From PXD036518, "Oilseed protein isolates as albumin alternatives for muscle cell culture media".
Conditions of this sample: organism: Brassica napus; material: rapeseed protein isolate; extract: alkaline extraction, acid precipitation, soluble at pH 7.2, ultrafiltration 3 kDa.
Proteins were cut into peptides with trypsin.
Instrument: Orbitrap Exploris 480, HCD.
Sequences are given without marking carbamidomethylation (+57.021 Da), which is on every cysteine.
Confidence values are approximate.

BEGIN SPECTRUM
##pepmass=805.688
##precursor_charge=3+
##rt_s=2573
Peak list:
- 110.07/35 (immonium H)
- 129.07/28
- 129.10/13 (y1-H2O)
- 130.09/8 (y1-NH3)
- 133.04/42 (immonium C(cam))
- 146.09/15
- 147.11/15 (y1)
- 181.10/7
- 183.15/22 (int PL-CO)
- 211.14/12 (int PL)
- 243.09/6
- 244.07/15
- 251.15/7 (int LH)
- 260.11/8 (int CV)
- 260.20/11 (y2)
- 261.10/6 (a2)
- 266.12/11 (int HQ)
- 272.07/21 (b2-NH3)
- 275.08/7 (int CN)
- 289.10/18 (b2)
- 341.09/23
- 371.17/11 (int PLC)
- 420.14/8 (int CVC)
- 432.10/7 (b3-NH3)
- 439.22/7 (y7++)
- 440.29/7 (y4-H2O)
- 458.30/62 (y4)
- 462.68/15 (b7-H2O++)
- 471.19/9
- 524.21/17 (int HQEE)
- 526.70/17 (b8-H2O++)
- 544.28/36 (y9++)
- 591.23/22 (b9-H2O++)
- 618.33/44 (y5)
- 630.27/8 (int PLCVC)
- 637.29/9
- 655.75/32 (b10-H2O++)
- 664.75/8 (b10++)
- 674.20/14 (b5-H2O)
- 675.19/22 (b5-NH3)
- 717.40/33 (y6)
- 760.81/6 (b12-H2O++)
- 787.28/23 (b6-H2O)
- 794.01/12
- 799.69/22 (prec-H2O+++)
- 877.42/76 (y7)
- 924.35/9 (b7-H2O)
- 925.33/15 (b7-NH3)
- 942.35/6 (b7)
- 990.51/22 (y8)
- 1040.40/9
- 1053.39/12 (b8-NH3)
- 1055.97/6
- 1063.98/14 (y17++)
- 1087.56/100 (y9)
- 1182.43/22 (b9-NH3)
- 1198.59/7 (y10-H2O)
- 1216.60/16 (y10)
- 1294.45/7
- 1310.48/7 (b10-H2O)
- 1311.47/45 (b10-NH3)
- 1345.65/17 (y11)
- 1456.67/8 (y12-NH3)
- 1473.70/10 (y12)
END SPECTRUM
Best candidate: QCCNELHQEEPLCVCPTLK (0.99)
PTMs: only the fixed ones
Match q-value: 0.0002
Observed mass: 2414.042 Da
Order not shown by the fragments: Q1-C2, C3-H7, P16-T17